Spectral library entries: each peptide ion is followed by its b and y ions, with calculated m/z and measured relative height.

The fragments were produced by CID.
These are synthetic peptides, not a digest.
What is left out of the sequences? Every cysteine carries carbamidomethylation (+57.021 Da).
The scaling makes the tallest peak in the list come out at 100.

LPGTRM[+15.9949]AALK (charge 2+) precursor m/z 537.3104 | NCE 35
211.14 <3> <b2>
260.20 <12> <y2>
263.16 <1> <b5++>
268.17 <1> <b3>
275.16 <1> <y5++>
331.23 <4> <y3>
369.21 <2> <b4>
402.27 <1> <y4>
407.72 <19> <b8++>
432.24 <27> <y8++>
464.26 <19> <b9++>
480.77 <100> <y9++>
525.31 <6> <b5>
549.31 <3> <y5>
672.35 <2> <b6>
705.41 <2> <y6>
743.39 <6> <b7>
806.46 <3> <y7>
814.42 <38> <b8>
863.48 <32> <y8>
927.51 <65> <b9>
960.53 <3> <y9>

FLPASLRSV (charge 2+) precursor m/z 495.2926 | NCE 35
205.12 <1> <y2>
261.16 <21> <b2>
281.17 <1> <y5++>
358.21 <1> <b3>
361.22 <2> <y3>
365.22 <100> <y7++>
393.24 <1> <b7++>
421.76 <2> <y8++>
429.25 <2> <b4>
436.75 <4> <b8++>
474.30 <4> <y4>
516.28 <2> <b5>
561.34 <4> <y5>
629.37 <2> <b6>
632.37 <1> <y6>
729.43 <44> <y7>
785.47 <1> <b7>
842.51 <1> <y8>
872.50 <1> <b8>

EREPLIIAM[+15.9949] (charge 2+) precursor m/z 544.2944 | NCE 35
166.05 <28> <y1>
237.09 <68> <y2>
286.15 <3> <b2>
313.17 <1> <b5++>
350.17 <71> <y3>
369.71 <1> <b6++>
415.19 <8> <b3>
426.25 <9> <b7++>
461.77 <18> <b8++>
463.26 <16> <y4>
512.25 <10> <b4>
576.34 <1> <y5>
625.33 <15> <b5>
673.40 <7> <y6>
738.41 <97> <b6>
802.44 <3> <y7>
851.50 <100> <b7>
922.54 <56> <b8>
958.54 <1> <y8>

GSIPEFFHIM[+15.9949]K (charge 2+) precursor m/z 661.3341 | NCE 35
258.14 <1> <b3>
294.15 <1> <y2>
346.18 <1> <y5++>
355.20 <1> <b4>
407.23 <2> <y3>
419.72 <1> <y6++>
458.22 <1> <b8++>
484.24 <1> <y7++>
484.24 <1> <b5>
514.76 <1> <b9++>
532.77 <100> <y8++>
544.29 <4> <y4>
588.28 <1> <b10++>
589.31 <7> <y9++>
631.31 <1> <b6>
632.82 <1> <y10++>
691.36 <3> <y5>
778.38 <1> <b7>
838.43 <4> <y6>
915.44 <2> <b8>
967.47 <2> <y7>
1028.52 <2> <b9>
1064.52 <22> <y8>
1175.56 <1> <b10>
1177.61 <1> <y9>

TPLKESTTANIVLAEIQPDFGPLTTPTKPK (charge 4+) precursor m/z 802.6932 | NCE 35
237.16 <1> <y4++>
244.17 <1> <y2>
258.16 <1> <y7+++>
285.17 <1> <b5++>
312.19 <2> <b3>
328.20 <1> <y9+++>
336.21 <1> <y6++>
347.21 <1> <y10+++>
372.26 <1> <y3>
379.21 <1> <b7++>
396.23 <1> <y11+++>
434.57 <1> <y12+++>
440.29 <4> <b4>
443.27 <1> <y8++>
465.25 <1> <b9++>
466.93 <1> <y13+++>
473.31 <1> <y4>
491.80 <1> <y9++>
509.61 <1> <y14+++>
522.27 <5> <b10++>
547.31 <2> <y15+++>
569.33 <6> <b5>
570.36 <11> <y5>
578.81 <26> <b11++>
590.32 <1> <y16+++>
593.85 <3> <y11++>
628.35 <30> <b12++>
651.36 <5> <y12++>
651.69 <5> <y18+++>
656.36 <3> <b6>
684.72 <17> <y19+++>
684.89 <17> <b13++>
699.89 <50> <y13++>
720.41 <16> <b14++>
722.41 <4> <y20+++>
757.41 <7> <b7>
760.43 <8> <y21+++>
763.91 <56> <y14++>
772.46 <3> <y7>
784.11 <14> <y22+++>
784.93 <56> <b15++>
820.46 <50> <y15++>
841.47 <23> <b16++>
851.47 <2> <y24+++>
858.46 <3> <b8>
880.48 <4> <y25+++>
884.98 <79> <y16++>
905.50 <14> <b17++>
920.50 <100> <y17++>
923.50 <5> <y26+++>
929.49 <6> <b9>
954.03 <4> <b18++>
977.04 <95> <y18++>
982.59 <2> <y9>
988.87 <4> <b28+++>
1003.89 <3> <y28+++>
1011.54 <3> <b19++>
1026.57 <63> <y19++>
1039.61 <3> <y10>
1043.54 <5> <b10>
1083.11 <8> <y20++>
1085.08 <2> <b20++>
1113.59 <2> <b21++>
1140.14 <6> <y21++>
1156.62 <5> <b11>
1175.65 <1> <y22++>
1186.68 <1> <y11>
1218.65 <2> <b23++>
1226.18 <1> <y23++>
1255.69 <4> <b12>
1276.70 <1> <y24++>
1319.70 <1> <b25++>
1320.22 <1> <y25++>
1368.77 <1> <b13>
1398.76 <1> <y13>
1482.80 <1> <b28++>
1526.82 <1> <y14>
1531.33 <1> <b29++>
1907.05 <1> <b18>

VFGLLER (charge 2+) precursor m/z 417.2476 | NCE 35
175.12 <8> <y1>
247.14 <45> <b2>
294.18 <1> <y5++>
304.16 <17> <y2>
304.17 <17> <b3>
367.71 <6> <y6++>
417.25 <1> <y3>
417.25 <1> <b4>
530.33 <9> <y4>
530.33 <9> <b5>
587.35 <100> <y5>
659.38 <1> <b6>
734.42 <12> <y6>